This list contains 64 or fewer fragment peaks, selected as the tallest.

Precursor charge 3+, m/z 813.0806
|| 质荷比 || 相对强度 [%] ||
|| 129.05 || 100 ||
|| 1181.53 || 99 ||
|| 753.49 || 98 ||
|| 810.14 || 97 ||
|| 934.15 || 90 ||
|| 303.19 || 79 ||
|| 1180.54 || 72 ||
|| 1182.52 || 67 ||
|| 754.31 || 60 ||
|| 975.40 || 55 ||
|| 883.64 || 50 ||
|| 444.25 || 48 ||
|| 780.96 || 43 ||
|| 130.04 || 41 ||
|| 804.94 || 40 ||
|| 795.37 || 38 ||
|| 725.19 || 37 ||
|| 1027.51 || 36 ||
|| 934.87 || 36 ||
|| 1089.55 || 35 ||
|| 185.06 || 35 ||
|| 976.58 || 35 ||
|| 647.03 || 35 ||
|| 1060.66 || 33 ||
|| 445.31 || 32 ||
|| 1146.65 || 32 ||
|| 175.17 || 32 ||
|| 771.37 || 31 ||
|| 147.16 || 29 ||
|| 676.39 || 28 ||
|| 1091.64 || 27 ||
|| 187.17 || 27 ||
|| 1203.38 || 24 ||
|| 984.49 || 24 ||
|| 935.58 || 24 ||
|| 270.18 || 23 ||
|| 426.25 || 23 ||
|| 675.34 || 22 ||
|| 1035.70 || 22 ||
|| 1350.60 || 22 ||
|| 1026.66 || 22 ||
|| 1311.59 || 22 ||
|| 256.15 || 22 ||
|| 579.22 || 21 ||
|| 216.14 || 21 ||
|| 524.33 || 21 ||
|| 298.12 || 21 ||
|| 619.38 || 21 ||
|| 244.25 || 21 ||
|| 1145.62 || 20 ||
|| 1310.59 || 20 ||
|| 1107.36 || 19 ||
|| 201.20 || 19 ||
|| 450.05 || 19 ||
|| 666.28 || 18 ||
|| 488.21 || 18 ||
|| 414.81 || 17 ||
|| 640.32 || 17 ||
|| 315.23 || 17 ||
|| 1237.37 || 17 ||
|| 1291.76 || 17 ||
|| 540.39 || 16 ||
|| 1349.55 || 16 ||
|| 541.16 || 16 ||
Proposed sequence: no reliable match

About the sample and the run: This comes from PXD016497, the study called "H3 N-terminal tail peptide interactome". In terms of species, the sample is from Xenopus laevis. Conditions of this sample: material: egg extract; extract: biotinylated H3.3 N-terminal tail peptide pull-down, streptavidin beads. Proteolysis: trypsin. The spectra come from Orbitrap Fusion, and fragmentation was by HCD. Expect fragment mass errors of up to 0.5 m/z.